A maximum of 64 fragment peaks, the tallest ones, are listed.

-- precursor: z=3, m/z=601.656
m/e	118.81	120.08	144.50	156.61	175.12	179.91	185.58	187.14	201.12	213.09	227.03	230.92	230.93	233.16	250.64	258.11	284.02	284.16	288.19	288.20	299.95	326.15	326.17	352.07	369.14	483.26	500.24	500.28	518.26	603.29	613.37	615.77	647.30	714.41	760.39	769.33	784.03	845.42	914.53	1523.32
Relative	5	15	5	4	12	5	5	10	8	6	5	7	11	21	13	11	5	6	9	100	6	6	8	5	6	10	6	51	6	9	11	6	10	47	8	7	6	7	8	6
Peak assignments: y1 +R (175.12); y2 +L (288.20); y4 +PD (500.28); y4^2 (250.64); y5 +I (613.37); y6 +T (714.41); y8 +TV (914.53); b4 (518.26); b5 +E (647.30); b6 +L (760.39); y4-NH3 (483.26); a2 (233.16); int(TV) (201.12); int(PD) (213.09); int(EQ) (258.11); int(IPD) (326.17); int(LEQE) (500.24); Imm-F (120.08)
Proposed peptide: FLEQELETVTIPDLR
Certainty: confident, 99%
PTMs: none; Theoretical neutral mass: 1801.9462 Da; Measured neutral mass: 1801.946 Da; Residues whose order the peaks leave open: F1-Q4, T8-V9, P12-D13

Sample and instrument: Peptides were produced with trypsin as the protease. MS instrument: Q Exactive.